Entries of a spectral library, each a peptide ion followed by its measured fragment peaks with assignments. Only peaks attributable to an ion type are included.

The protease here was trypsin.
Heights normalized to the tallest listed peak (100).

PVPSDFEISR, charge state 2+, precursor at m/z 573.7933
mz:120.08 int:11.0 ann:imm F
mz:169.13 int:52.1 ann:a2
mz:197.13 int:16.0 ann:b2
mz:262.15 int:9.1 ann:y2
mz:326.17 int:25.3 ann:y5++
mz:375.24 int:4.8 ann:y3
mz:487.26 int:4.5 ann:y4-NH3
mz:651.35 int:18.3 ann:y5
mz:766.37 int:17.0 ann:y6
mz:853.41 int:34.7 ann:y7
mz:932.45 int:7.7 ann:y8-H2O
mz:950.46 int:100.0 ann:y8
mz:1049.54 int:3.0 ann:y9
Confidence: 99%

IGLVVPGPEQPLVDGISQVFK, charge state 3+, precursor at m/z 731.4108
mz:120.08 int:55.0 ann:imm F
mz:147.11 int:17.3 ann:y1
mz:270.18 int:67.8 ann:internal GLV
mz:294.18 int:21.9 ann:y2
mz:369.25 int:47.4 ann:internal GLVV
mz:383.27 int:66.8 ann:b4
mz:482.34 int:28.6 ann:b5
mz:509.23 int:68.3 ann:internal PGPEQ
mz:608.34 int:36.9 ann:y5
mz:778.45 int:53.4 ann:y7
mz:893.47 int:100.0 ann:y8
mz:990.56 int:47.1 ann:b10
mz:992.54 int:70.3 ann:y9
mz:1087.62 int:15.5 ann:b11
mz:1202.68 int:85.9 ann:y11
mz:1710.91 int:80.7 ann:y16
Confidence: 90%